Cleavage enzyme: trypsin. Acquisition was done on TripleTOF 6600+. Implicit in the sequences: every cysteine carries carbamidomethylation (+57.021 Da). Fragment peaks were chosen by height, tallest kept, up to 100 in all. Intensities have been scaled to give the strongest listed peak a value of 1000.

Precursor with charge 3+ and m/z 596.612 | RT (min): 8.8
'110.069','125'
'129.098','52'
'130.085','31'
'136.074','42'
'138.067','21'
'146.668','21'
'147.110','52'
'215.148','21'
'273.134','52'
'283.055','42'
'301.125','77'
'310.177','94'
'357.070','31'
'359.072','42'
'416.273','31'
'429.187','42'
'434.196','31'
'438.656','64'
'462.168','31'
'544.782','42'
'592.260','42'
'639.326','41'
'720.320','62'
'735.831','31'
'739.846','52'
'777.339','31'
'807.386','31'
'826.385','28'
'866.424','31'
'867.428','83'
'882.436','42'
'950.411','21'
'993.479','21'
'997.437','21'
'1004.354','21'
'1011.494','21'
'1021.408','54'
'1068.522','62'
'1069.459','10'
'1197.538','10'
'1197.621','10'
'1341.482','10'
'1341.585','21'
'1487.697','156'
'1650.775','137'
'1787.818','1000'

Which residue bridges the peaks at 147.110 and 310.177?
Peak-to-peak difference 163.067; matches tyrosine (Y), residue mass 163.063.

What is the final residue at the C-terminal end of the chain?
Lysine, K.

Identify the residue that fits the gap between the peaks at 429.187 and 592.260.
Gap of 163.073 observed, consistent with residue mass 163.063 for tyrosine (Y).

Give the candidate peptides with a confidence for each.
{"HYGAYQGEDKSEIYK": 0.99}

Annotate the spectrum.
y1+ = 147.11, y2+ = 310.18, y5+ = 639.33, y8+ = 1011.49, y9+ = 1068.52, y13+ = 1487.70, y14+ = 1650.78, b2+ = 301.13, b4+ = 429.19, b5+ = 592.26, b6+ = 720.32, b7+ = 777.34, b9+ = 1021.41, y1-NH3+ = 130.09, y8-H2O+ = 993.48, y13-NH3++ = 735.83, a2+ = 273.13, precursor+ = 1787.82, imm H = 110.07, imm Y = 136.07

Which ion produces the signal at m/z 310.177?
The ion at m/z 310.177 is y2+, corresponding to the last 2 residues (YK), charge 1+.

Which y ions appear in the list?
y1, y2, y5, y8, y9, y13 and y14.

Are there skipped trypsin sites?
Yes, 1: after K10.

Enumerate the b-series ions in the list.
b2, b4, b5, b6, b7 and b9.